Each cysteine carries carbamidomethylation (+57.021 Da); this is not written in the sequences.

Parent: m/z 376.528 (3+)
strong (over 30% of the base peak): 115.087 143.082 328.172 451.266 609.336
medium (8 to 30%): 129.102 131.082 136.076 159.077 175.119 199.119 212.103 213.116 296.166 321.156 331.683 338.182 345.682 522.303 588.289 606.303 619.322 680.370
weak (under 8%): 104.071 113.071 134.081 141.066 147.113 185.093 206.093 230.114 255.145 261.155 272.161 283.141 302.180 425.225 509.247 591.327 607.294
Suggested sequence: NRGPPPSW[Trp->Kynurenin]GR [85%]
Matched intensity: 17%; Cleavages seen: 5 of 9; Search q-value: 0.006; Organism: Homo sapiens; Neutral mass: 1126.562 Da
What each peak is: 175.119 -> y1 | 213.116 -> b4²⁺ | 328.172 -> b3 | 425.225 -> b4 | 509.247 -> y4 | 588.289 -> y5-H2O | 606.303 -> y5

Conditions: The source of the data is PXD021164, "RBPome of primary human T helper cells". Sample organism: Homo sapiens. Recorded for this sample: material: induced regulatory CD4+ T cells; treatment: UV crosslinking; extract: oligo-dT RNA interactome capture eluate, RNase treated. The proteins had been digested by trypsin. Mass spectrometer Q Exactive HF, fragmentation HCD.